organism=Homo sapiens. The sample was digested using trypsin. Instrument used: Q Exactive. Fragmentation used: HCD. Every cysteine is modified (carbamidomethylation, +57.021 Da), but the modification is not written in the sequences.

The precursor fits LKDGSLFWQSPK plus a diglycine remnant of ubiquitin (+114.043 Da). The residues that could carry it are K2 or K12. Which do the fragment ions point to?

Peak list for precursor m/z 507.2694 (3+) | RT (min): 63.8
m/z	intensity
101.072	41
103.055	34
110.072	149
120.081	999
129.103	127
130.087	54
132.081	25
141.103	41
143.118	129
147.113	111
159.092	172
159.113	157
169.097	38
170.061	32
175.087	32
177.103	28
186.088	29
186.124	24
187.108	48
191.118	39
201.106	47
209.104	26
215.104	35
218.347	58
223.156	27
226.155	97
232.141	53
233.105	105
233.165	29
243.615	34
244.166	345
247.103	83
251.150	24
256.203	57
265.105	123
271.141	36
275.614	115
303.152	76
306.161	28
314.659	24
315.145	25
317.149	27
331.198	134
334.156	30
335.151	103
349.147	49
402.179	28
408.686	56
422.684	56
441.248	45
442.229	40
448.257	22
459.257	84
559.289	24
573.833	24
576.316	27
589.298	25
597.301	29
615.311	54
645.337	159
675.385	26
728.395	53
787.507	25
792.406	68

It is K2, and not K12, that fits y2 at 244.166, y3 at 331.198 and y5 at 645.337. The modification lies on K2, hence LK[GG]DGSLFWQSPK.

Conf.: confident
Labelled peaks:
- imm(Q), 101.072
- imm(F), 120.081
- y1-18, 129.103
- y1-17, 130.087
- y1, 147.113
- imm(W), 159.092
- y2-18, 226.155
- y2, 244.166
- FW-28 internal, 306.161
- y5-17^2, 314.659
- WQ internal, 315.145
- y3, 331.198
- FW internal, 334.156
- WQS internal, 402.179
- y4-18, 441.248
- y4-17, 442.229
- y4, 459.257
- b5-18, 597.301
- b5, 615.311
- y5, 645.337
- b6, 728.395
- y6, 792.406